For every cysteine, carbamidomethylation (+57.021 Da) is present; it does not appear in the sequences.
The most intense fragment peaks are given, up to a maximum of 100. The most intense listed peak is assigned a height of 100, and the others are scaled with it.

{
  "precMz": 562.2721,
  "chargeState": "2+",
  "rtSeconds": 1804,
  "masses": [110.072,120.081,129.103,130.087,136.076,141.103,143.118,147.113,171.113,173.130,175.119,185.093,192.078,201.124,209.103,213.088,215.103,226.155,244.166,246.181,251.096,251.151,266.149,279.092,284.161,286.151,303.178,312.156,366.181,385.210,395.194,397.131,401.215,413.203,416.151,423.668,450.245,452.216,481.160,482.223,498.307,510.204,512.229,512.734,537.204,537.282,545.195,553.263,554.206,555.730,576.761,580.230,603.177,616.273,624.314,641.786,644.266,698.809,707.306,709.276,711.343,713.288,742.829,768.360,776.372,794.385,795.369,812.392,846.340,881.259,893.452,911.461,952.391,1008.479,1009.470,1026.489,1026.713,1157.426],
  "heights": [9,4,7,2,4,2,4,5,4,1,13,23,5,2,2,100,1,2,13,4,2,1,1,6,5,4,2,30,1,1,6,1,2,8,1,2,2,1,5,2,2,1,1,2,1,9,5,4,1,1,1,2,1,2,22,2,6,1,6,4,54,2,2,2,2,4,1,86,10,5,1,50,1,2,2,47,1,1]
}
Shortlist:
  PDVTSSSFQR | confident, 99%
Modified residues: none; Chemical formula: C47H74N14O18; Theoretical neutral mass: 1122.5306 Da; Mass error: -0.8 ppm; Intensity explained: 76%; Bond coverage: 9 of 9; Source protein: TNF receptor-associated factor 2 (TRAF2, Q12933); Residues: 449-458
Ions assigned:
| m/z | ion |
|---|---|
| 175.119 | y1 |
| 303.178 | y2 |
| 450.245 | y3 |
| 537.282 | y4 |
| 624.314 | y5 |
| 711.343 | y6 |
| 812.392 | y7 |
| 911.461 | y8 |
| 1026.489 | y9 |
| 213.088 | b2 |
| 312.156 | b3 |
| 413.203 | b4 |
| 286.151 | y2-17 |
| 794.385 | y7-18 |
| 795.369 | y7-17 |
| 893.452 | y8-18 |
| 1008.479 | y9-18 |
| 1009.470 | y9-17 |
| 395.194 | b4-18 |
| 482.223 | b5-18 |
| 185.093 | a2 |
| 284.161 | a3 |
| 385.210 | a4 |
| 553.263 | precursor-18(2+) |
| 173.130 | VT-28 internal |
| 201.124 | VT internal |
| 215.103 | DV internal |
| 120.081 | Imm-F |

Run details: The sample analysed here came from Homo sapiens. Proteolysis: trypsin. Which fragmentation method? HCD.